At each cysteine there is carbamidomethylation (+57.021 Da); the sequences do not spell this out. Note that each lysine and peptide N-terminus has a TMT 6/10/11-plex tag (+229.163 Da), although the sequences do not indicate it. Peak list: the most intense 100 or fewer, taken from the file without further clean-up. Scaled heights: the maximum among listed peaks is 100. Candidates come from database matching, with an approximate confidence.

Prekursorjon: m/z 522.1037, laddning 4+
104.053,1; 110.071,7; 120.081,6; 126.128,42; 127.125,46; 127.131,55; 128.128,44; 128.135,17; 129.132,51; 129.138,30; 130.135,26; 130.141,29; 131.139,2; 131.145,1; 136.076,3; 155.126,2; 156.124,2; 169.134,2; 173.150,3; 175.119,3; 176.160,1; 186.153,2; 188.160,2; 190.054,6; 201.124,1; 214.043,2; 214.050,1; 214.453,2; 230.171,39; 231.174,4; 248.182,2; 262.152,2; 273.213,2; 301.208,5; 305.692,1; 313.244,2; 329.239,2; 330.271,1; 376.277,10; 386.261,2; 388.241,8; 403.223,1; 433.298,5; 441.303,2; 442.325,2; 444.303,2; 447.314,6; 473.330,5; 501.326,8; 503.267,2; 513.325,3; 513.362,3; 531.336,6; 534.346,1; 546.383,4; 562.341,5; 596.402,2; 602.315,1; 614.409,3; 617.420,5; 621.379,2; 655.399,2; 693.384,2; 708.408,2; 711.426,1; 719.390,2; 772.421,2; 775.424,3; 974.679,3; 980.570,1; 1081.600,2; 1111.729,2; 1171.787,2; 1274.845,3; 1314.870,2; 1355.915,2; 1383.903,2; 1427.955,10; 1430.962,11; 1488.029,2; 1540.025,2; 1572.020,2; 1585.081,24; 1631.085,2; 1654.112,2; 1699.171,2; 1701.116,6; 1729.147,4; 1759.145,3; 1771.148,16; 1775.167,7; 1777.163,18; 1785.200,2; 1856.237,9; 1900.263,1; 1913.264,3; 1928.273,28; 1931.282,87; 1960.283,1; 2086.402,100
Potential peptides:
  ASLPGVKKALGK (prob. 0.99)
Modifications: only the fixed ones; Elemental formula: C85[13C]16H177N19[15N]4O22; Theoretical neutral mass: 2084.3857 Da; Share of listed intensity explained: 52%; From protein: Elongation factor 1-beta (EEF1B2, P24534); Position in protein: 67-78; Measured neutral mass: 2084.386 Da; Order taken from the database: V6-K7
Peak assignments: reporter ion 127.131, reporter ion 129.132, reporter ion 127.125, reporter ion 128.128, reporter ion 126.128, tag ion 230.171, reporter ion 129.138, reporter ion 130.141, reporter ion 130.135, y9 1585.081, reporter ion 128.135, y1 376.277, b3 501.326, b2 388.241, y2 433.298, b1 301.208, y4 617.420, a3 473.330, y3 546.383, tag ion iso1 231.174, y5 974.679, b7 1111.729, a1 273.213, y11 1785.200, b9 1540.025, y8 1488.029, reporter ion 131.139, b5 655.399, reporter ion 131.145

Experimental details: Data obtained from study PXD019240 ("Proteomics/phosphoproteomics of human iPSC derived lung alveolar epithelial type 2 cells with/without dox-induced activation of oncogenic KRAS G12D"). Sample origin: Homo sapiens. Sample conditions: strain: iPSC line with NKX2-1 GFP and SFTPC tdTomato reporters; material: iPSC-derived alveolar epithelial type 2 cells; genotype: doxycycline-inducible KRAS G12D in AAVS1; extract: whole proteome; tmt mix: doxycycline vs vehicle. Enzyme used for proteolysis: trypsin. The spectra were recorded on Q Exactive HF-X. The software merged each recognised isotope cluster into one peak at charge 1.